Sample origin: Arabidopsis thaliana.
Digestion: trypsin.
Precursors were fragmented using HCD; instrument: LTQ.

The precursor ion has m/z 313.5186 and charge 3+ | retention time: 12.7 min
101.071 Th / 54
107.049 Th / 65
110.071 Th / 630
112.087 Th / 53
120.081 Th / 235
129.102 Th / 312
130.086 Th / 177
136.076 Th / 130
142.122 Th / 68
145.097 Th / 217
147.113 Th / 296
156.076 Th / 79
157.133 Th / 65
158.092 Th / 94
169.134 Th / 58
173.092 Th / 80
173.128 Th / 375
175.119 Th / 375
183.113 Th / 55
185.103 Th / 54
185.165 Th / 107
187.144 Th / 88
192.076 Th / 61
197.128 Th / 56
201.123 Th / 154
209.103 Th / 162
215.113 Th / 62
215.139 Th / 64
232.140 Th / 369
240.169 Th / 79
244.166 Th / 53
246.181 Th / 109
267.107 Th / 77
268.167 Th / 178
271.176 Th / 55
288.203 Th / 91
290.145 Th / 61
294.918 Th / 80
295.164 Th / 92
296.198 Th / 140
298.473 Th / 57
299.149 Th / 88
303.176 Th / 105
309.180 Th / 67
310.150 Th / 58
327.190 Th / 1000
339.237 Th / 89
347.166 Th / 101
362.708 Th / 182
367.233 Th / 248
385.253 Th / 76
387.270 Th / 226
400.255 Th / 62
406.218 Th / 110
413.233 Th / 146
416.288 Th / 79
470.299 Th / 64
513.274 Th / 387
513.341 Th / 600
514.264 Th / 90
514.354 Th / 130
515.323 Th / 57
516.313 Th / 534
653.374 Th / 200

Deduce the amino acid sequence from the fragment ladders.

Neutral mass 937.534 Da (precursor m/z 313.5186, 3+).

Starting from water plus a proton (19.018), the y series reads from the C-terminus:
y1 175.119: +156.101 = R
y2 288.203: +113.084 = L/I
y3 387.270: +99.067 = V
y4 516.313: +129.043 = E
y5 653.374: +137.061 = H
From the end of the y ladder to the whole peptide (MH+): 285.17 = a gap, perhaps V + W

Together the steps give <285.17>HEVLR, with each open stretch written as its mass. Each L may be isoleucine.

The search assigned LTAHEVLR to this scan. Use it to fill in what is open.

- LTA: calculated 285.169, observed 285.17
Calculated mass 937.535 Da; observed 937.534 Da.

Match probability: 99%
Fragment matches: [(110.07, "imm H"), (112.09, "imm R-NH3"), (158.09, "y1-NH3+"), (175.12, "y1+"), (187.14, "a2+"), (197.13, "b2-H2O+"), (215.14, "b2+"), (268.17, "b3-H2O+"), (271.18, "y2-NH3+"), (288.20, "y2+"), (310.15, "internal TAH"), (327.19, "y5++"), (362.71, "y6++"), (387.27, "y3+"), (413.23, "y7++"), (516.31, "y4+"), (653.37, "y5+")]